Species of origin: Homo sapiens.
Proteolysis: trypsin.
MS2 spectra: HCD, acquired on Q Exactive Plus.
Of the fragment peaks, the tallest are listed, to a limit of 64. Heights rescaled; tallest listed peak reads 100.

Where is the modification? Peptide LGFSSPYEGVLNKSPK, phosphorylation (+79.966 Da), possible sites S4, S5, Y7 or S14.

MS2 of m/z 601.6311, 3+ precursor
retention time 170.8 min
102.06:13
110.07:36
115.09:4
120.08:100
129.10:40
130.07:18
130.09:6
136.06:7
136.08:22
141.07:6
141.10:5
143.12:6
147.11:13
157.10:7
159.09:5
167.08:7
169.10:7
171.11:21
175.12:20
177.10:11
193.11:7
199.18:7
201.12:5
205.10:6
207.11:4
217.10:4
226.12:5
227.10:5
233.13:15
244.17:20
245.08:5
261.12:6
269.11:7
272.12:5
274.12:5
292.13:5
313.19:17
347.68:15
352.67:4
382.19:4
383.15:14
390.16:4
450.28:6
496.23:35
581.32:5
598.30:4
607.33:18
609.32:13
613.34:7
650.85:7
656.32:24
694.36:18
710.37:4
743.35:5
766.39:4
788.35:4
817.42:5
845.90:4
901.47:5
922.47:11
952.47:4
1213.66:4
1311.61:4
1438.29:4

So it is S14: LGFSSPYEGVLNKS(ph)PK. y6 at 766.39 and y8 at 922.47 can be explained by S14 but not by Y7. Looking at y11^2+ at 656.32, y6 at 766.39 and y8 at 922.47, the match is with S14, not with S5. The signal assigned to y11^2+ at 656.32, y6 at 766.39 and y8 at 922.47 is compatible with S14 and not with S4.

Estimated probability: 99%
Assigned peaks:
y1: 147.11
y2: 244.17
y6: 766.39
y8: 922.47
y11^2+: 656.32
y13^2+: 743.35
b2: 171.11
y1-H2O: 129.10
y1-NH3: 130.09
y3-H3PO4: 313.19
y3-H3PO4^2+: 157.10
y11-H3PO4: 1213.66
y11-H3PO4^2+: 607.33
y12-H3PO4^2+: 650.85
y13-H3PO4^2+: 694.36
a2: 143.12
GF-CO internal: 177.10
GF internal: 205.10
PY-CO internal: 233.13
PY internal: 261.12
SSP internal: 272.12
GFS-H2O internal: 274.12
GFS internal: 292.13
PYE internal: 390.16
imm. E: 102.06
imm. F: 120.08
imm. Y: 136.08